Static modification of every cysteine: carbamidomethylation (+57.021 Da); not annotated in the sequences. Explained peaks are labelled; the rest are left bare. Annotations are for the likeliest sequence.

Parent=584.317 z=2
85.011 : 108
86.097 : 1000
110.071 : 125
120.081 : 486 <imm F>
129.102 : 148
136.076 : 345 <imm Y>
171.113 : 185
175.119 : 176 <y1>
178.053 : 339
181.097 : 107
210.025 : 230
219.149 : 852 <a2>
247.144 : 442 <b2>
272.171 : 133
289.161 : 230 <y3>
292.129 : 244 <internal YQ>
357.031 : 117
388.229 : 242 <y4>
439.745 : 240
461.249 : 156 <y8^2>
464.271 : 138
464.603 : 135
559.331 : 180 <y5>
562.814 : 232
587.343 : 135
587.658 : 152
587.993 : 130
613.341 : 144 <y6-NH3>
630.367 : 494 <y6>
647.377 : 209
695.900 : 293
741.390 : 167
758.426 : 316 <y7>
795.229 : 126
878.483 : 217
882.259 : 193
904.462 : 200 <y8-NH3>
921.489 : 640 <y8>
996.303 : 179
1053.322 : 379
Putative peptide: FVYQAK(+43.01)VGGR
Chance of being right: 0.90
Modifications: carbamylation on K6
Chemical formula: C53H82N16O14
Monoisotopic mass: 1166.6196 Da
Share of listed intensity explained: 49%
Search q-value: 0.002
Protein match: Double-stranded RNA-specific adenosine deaminase (ADAR, P55265)
Protein's organism: Homo sapiens
Order not fixed by the main ion series: F1-V2

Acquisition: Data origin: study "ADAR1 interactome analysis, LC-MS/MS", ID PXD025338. The origin of the sample is Homo sapiens. The sample: strain: HEK-293T; material: cells. The enzyme used for digestion was trypsin. MS2 spectra: HCD, acquired on Q Exactive.